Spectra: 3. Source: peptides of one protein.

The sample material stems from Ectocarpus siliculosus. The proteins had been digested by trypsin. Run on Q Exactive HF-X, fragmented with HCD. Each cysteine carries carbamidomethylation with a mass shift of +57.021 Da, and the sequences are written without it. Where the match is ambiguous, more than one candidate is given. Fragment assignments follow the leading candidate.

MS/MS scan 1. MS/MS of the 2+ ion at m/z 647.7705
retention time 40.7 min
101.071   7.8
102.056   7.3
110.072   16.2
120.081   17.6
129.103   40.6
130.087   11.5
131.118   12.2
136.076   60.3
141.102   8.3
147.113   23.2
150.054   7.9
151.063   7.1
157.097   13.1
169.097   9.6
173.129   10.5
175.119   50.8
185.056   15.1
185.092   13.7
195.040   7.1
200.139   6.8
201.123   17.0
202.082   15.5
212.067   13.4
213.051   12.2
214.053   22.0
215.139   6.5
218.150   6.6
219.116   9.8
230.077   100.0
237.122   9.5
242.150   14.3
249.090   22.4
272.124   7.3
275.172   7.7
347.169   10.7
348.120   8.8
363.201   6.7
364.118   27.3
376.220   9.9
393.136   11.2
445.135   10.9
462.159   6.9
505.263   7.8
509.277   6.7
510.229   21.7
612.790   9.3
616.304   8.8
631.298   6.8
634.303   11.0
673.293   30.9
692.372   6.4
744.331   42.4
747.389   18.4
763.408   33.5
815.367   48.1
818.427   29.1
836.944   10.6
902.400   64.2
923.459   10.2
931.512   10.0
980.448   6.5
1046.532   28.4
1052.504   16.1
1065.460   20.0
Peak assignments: b2 230.08, y8 902.40, imm. Y 136.08, y1 175.12, y7 815.37, y6 744.33, y5 673.29, y4 510.23, y9 1065.46, a2 202.08, b2-H2O 212.07, b2-NH3 213.05, b3 393.14, y3 347.17, b4-H2O 462.16
ID: DNYSAAYYGDR (0.99)

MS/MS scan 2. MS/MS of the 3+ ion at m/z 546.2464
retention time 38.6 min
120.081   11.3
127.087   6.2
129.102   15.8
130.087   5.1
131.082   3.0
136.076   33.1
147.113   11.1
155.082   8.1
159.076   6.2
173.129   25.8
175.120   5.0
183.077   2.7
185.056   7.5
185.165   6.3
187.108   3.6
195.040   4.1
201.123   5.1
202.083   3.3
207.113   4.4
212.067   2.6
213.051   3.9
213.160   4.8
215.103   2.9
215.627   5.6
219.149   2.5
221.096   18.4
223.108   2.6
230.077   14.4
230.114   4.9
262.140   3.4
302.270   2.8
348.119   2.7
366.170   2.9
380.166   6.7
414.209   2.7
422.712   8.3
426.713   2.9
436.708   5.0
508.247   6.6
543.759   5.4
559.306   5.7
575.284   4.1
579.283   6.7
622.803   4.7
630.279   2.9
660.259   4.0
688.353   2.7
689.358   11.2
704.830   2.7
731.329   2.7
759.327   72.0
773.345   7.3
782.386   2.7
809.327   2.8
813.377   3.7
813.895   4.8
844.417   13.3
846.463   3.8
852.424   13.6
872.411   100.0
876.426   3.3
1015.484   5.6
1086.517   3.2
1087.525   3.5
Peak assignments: imm. Y 136.08, y1-H2O 129.10, b2 230.08, y7 852.42, y6 689.36, y1 147.11, y10 2+ 579.28, y8 2+ 508.25, y8 1015.48, y9 2+ 543.76, y1-NH3 130.09, internal-SAA 230.11, y11 2+ 622.80, b2-NH3 213.05, y9 13C 1087.53, y2 262.14, a2 202.08, y9 1086.52, y7 2+ 426.71, b2-H2O 212.07
ID: DNYSAAYYGDRVDK (0.99)

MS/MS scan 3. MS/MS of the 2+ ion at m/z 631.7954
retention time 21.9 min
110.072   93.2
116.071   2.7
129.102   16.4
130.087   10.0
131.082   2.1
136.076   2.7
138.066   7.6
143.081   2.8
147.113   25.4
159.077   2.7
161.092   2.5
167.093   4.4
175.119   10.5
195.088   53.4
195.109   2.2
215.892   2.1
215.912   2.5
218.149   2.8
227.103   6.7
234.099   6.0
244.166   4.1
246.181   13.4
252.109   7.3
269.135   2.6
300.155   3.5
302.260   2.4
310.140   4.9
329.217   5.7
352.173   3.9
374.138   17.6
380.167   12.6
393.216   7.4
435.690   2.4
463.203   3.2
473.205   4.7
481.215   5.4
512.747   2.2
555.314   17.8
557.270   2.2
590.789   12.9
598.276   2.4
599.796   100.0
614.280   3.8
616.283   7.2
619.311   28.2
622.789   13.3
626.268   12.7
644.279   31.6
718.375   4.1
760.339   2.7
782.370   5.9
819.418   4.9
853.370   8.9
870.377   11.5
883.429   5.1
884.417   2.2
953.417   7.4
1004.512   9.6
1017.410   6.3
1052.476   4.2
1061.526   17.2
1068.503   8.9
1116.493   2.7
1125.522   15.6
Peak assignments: p-CH4SO 2+ 599.80, imm. H 110.07, b2 195.09, b6 644.28, y5 619.31, y1 147.11, y5-CH4SO 555.31, internal-PEM[Oxidation] 374.14, y10-CH4SO 1061.53, y1-H2O 129.10, y10 1125.52, y2 246.18, p-H2O 2+ 622.79, b6-H2O 626.27, b4 380.17, b8 870.38, y1-NH3 130.09, y9 1068.50, b9-CH4SO 953.42, y3 393.22, b3 252.11, a6 616.28, internal-PE 227.10, b9 1017.41, b3-H2O 234.10, y6 782.37, y3-CH4SO 329.22, b5 481.22, y7 883.43, internal-PEM[Oxidation]V 473.21, a2 167.09, b10-CH4SO 1052.48, y6-CH4SO 718.38, a4 352.17, b5-H2O 463.20, imm. Y 136.08, b8 2+ 435.69
ID: HGGQTYPEM[Oxidation]VK (0.99)

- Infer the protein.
  Ammonium transporter (Esi_0464_0009, D7G243).

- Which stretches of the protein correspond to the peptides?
  DNYSAAYYGDR (379-389), DNYSAAYYGDRVDK (379-392), HGGQTYPEMVK (452-462).

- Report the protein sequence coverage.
  25 of the 467 residues, or 5%.